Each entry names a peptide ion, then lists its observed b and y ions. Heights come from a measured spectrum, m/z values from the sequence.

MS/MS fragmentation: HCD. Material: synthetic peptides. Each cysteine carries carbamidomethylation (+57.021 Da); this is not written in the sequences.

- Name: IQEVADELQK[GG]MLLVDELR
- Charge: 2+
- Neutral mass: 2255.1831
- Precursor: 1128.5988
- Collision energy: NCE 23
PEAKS
175.119/130 [y1] 288.203/100 [y2]
371.193/170 [b3] 417.246/220 [y3]
470.261/210 [b4] 532.273/1000 [y4]
541.298/120 [b5] 631.341/680 [y5]
656.325/200 [b6] 744.425/640 [y6]
785.368/140 [b7] 857.509/360 [y7]
893.972/110 [y14^2] 898.452/180 [b8]
943.506/180 [y15^2] 988.550/420 [y8]
1008.028/450 [y16^2] 1026.510/250 [b9]
1072.057/380 [y17^2] 1230.688/280 [y9]
1268.648/280 [b10] 1358.746/270 [y10]
1399.689/190 [b11] 1471.830/160 [y11]
1512.773/340 [b12] 1600.873/160 [y12]
1625.857/280 [b13] 1715.900/140 [y13]
1724.925/360 [b14] 1786.937/120 [y14]

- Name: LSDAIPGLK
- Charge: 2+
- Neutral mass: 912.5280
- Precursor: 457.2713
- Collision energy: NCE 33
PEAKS
147.113/90 [y1] 201.123/100 [b2]
260.197/50 [y2] 316.150/40 [b3]
317.218/40 [y3] 387.187/40 [b4]
414.271/1000 [y4] 527.355/60 [y5]
598.392/90 [y6] 654.346/20 [b7]
713.419/240 [y7] 800.451/320 [y8]

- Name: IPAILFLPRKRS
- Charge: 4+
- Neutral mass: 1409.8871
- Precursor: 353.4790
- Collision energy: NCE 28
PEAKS
211.144/60 [b2] 282.181/360 [b3]
322.204/370 [y5^2] 378.746/290 [y6^2]
390.246/20 [y3] 395.265/220 [b4]
452.280/1000 [y7^2] 508.349/30 [b5]
508.822/270 [y8^2] 565.364/240 [y9^2]
600.882/310 [y10^2] 643.400/10 [y5]